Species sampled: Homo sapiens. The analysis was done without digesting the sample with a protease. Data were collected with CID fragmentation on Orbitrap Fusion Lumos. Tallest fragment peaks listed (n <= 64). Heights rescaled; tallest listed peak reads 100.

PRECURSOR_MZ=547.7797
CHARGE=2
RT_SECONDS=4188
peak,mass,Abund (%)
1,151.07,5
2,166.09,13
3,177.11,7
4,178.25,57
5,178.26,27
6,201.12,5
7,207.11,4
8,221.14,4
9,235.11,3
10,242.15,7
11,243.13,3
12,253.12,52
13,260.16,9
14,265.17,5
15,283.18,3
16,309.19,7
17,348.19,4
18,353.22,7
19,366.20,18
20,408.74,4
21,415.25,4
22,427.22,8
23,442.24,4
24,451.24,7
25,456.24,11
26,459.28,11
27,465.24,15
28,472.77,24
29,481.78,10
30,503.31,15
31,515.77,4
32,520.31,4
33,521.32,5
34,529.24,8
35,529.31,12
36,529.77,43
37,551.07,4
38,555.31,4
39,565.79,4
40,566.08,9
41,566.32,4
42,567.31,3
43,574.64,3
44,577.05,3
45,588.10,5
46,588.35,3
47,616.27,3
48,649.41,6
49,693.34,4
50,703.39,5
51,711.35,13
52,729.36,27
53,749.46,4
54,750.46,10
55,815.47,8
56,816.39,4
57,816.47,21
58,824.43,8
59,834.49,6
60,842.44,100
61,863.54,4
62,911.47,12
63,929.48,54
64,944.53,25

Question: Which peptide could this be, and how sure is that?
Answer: EHYVSILSF 0.99

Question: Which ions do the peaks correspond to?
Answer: 166.09 (y1), 253.12 (y2), 366.20 (y3), 566.32 (y5), 529.24 (b4), 616.27 (b5), 729.36 (b6), 842.44 (b7), 929.48 (b8), 465.24 (b8++), 235.11 (y2-H2O), 348.19 (y3-H2O), 711.35 (b6-H2O), 824.43 (b7-H2O), 911.47 (b8-H2O), 456.24 (b8-H2O++), 201.12 (internal SI)